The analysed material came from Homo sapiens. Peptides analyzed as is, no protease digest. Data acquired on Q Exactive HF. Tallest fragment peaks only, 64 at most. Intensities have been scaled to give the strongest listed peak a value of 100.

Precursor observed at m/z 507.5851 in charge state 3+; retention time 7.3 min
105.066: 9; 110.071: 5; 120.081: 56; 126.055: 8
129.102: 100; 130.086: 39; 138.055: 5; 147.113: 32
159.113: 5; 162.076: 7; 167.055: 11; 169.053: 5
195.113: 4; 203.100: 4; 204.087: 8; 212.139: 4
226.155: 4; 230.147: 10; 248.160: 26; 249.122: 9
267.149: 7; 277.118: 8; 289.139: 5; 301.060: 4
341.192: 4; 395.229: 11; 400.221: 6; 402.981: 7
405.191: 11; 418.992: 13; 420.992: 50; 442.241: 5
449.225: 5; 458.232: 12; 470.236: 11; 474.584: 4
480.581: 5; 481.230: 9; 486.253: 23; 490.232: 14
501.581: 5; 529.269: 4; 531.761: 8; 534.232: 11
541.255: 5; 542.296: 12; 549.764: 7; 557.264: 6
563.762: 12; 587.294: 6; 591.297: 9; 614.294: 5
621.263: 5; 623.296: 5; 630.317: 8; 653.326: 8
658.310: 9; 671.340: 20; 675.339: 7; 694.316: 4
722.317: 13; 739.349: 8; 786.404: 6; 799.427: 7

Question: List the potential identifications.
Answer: RTM[Oxidation]ESTKEFFTK - near certain, 99%

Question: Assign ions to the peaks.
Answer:
m/z 120.081: imm. F
m/z 129.102: y1-H2O+
m/z 130.086: y1-NH3+
m/z 147.113: y1+
m/z 203.100: b3++
m/z 230.147: y2-H2O+
m/z 248.160: y2+
m/z 249.122: internal FT
m/z 277.118: internal EF
m/z 341.192: b3-CH4SO+
m/z 395.229: y3+
m/z 400.221: y6++
m/z 405.191: b3+
m/z 470.236: b4-CH4SO+
m/z 481.230: b8-H2O++
m/z 486.253: p-CH4SO+++
m/z 490.232: b8++
m/z 501.581: p-H2O+++
m/z 534.232: b4+
m/z 542.296: y4+
m/z 557.264: b5-CH4SO+
m/z 563.762: b9++
m/z 621.263: b5+
m/z 623.296: y10-H2O++
m/z 653.326: y5-H2O+
m/z 658.310: b6-CH4SO+
m/z 671.340: y5+
m/z 694.316: a6+
m/z 722.317: b6+
m/z 786.404: b7-CH4SO+
m/z 799.427: y6+